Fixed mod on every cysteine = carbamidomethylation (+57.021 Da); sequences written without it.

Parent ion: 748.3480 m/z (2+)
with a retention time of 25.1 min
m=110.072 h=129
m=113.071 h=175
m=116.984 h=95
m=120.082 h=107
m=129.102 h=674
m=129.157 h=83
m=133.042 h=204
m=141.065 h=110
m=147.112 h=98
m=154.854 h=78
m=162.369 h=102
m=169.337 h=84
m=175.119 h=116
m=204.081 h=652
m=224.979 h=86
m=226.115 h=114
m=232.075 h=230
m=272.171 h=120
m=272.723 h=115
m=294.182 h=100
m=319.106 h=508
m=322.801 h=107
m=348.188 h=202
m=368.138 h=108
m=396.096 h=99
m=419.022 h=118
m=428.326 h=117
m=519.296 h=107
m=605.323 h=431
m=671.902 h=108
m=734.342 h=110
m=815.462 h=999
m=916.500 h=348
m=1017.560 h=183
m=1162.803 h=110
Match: CASCTTPISGLGGSK
ID confidence: confident, 99%
Modifications: only the fixed ones
Theoretical neutral mass: 1494.6807 Da
Precursor error: +0.5 ppm
Explained intensity: 64%
Backbone bonds with an ion: 8 of 14
Measured neutral mass: 1494.681 Da
Peak labels: 129.10 y1-H2O, 133.04 a1, 147.11 y1, 204.08 a2, 232.08 b2, 319.11 b3, 348.19 y4, 605.32 y7, 815.46 y9, 916.50 y10, 1017.56 y11

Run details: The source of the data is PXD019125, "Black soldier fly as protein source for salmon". Sample: Salmo salar. Sample conditions: material: skin mucus; time: 7 weeks of feeding. Digestion protease: trypsin. Spectra from Q Exactive, fragmentation method HCD.